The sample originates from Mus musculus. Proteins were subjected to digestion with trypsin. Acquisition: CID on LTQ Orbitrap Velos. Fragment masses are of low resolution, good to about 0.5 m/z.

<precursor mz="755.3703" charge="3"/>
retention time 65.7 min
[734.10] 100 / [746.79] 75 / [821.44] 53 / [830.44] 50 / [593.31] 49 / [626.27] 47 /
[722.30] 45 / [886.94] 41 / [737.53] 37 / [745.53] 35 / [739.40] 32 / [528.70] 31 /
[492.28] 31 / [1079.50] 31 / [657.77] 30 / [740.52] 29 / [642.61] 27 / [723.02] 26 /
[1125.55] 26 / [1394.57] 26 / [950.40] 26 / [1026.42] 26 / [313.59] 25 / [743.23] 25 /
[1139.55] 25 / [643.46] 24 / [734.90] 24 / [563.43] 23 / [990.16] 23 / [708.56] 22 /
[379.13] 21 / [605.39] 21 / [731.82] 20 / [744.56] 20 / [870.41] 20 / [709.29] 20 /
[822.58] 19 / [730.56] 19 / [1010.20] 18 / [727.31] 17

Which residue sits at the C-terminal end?
The residue is arginine (R).

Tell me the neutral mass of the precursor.
By the relation M = (m/z − 1.00728) × 3, M is 2263.089 Da.

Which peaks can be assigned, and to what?
y7	821.44
b12^2	830.44
b8^2	593.31
b3	626.27
b10^2	722.30
b13^2	886.94
b4-18	739.40
b7^2	528.70
y4	492.28
y9	1079.50
b9^2	657.77
y12	1394.57
y8	950.40
b3^2	313.59
b4^2	379.13
y5	605.39
b5	870.41
y7 isotope	822.58

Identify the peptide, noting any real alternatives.
* [+229.1629]-QMHMIGEEEESEIFGLR: 99%